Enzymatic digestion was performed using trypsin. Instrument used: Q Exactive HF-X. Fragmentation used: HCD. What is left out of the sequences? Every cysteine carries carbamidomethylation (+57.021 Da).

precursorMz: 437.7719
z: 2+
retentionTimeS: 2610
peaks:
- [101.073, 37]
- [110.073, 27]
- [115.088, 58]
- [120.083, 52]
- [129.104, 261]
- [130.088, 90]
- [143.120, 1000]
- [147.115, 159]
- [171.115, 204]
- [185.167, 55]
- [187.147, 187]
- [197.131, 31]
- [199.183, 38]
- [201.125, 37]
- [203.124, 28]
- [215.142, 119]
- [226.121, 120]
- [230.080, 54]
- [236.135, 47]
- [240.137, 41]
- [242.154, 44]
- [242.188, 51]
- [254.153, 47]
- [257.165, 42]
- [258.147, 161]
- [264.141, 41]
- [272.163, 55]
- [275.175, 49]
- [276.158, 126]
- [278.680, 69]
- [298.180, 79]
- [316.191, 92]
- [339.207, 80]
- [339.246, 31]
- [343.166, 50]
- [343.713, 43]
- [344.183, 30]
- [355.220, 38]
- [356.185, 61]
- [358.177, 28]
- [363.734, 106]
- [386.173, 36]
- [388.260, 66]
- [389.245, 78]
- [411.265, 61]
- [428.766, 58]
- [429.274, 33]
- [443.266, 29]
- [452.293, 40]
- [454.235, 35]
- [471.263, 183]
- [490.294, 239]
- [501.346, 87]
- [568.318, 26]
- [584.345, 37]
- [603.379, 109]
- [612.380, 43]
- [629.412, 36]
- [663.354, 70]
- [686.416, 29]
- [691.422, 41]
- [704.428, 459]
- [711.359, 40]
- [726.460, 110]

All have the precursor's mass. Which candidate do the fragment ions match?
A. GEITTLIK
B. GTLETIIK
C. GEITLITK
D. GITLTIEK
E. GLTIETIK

GITLTIEK (D).

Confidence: almost certain
Identified fragments:
y1-H2O 129.104
y1-NH3 130.088
a2 143.120
y1 147.115
b2 171.115
internal-IT-CO 187.147
internal-IT-H2O 197.131
internal-IT 215.142
b3-H2O 254.153
y2-H2O 258.147
b3 272.163
y2 276.158
internal-TLT-H2O 298.180
internal-TLT 316.191
y6-H2O 2+ 343.713
internal-TIE 344.183
y3 389.245
precursor-H2O 2+ 428.766
internal-ITLT 429.274
y4 490.294
y5 603.379
y6-H2O 686.416
y6 704.428
Further peaks fit a co-eluting peptide: LKNDIPQLLQK, 3+, precursor 437.27. Ions: b2 242.188, y2 275.175, y3 388.260, b4 471.263, y4 501.346, b5 584.345, y6 726.460